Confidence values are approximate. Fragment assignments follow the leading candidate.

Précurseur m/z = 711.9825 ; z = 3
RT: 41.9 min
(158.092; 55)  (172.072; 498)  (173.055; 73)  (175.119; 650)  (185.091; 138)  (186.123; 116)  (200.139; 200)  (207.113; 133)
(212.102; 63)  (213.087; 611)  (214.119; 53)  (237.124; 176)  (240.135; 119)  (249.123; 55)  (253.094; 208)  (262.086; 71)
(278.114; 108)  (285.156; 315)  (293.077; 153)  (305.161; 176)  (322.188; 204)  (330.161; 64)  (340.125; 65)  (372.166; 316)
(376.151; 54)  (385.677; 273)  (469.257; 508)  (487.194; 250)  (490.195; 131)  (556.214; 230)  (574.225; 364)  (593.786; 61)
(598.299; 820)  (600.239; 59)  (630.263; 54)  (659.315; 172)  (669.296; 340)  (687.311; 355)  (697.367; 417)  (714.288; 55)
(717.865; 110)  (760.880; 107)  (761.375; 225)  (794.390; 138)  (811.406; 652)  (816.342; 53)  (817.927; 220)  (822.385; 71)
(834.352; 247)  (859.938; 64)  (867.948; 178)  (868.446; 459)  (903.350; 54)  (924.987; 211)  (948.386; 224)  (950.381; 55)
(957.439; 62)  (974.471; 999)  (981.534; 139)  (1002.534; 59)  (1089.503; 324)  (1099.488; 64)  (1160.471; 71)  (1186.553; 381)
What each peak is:
- y1 +R, 175.119
- y2 +F, 322.188
- y3 +F, 469.257
- y4 +E, 598.299
- y5 +V, 697.367
- y6 +N, 811.406
- y7 +Y, 974.471
- y8 +D, 1089.503
- y9 +P, 1186.553
- y9^2, 593.786
- b3 +AYH, 372.166
- b4 +D, 487.194
- b5 +S, 574.225
- b6 +I, 687.311
- b7 +M[Oxidation], 834.352
- b8 +N, 948.386
- b10 +PD, 1160.471
- y1-NH3, 158.092
- y2-NH3, 305.161
- y6-NH3, 794.390
- y7-NH3, 957.439
- b5-H2O, 556.214
- b6-H2O, 669.296
- b7-H2O, 816.342
- a2, 207.113
- a6, 659.315
- int PD-CO, 185.091
- int NV-CO, 186.123
- int NP, 212.102
- int PD, 213.087
- int NV, 214.119
- int HD, 253.094
- int M[Oxidation]N, 262.086
- int YN, 278.114
- int HDS, 340.125
- int PDY, 376.151
- int NPDY, 490.195
Best match: AYHDSIM[Oxidation]NPDYNVEFFR, 99%
Molecular formula: C96H132N24O30S; Error: -0.2 ppm; Matched intensity: 70%; Protein's organism: Homo sapiens; Order not fixed by the main ion series: A1-H3

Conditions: Taxon: Homo sapiens. Conditions of this sample: material: lung tissue; clinical group: lung squamous cell carcinoma tumor; method: label-free LC-MS/MS, Q Exactive, basic reversed-phase fractionation; fraction: bRPLC fraction 11. Fragmentation: HCD.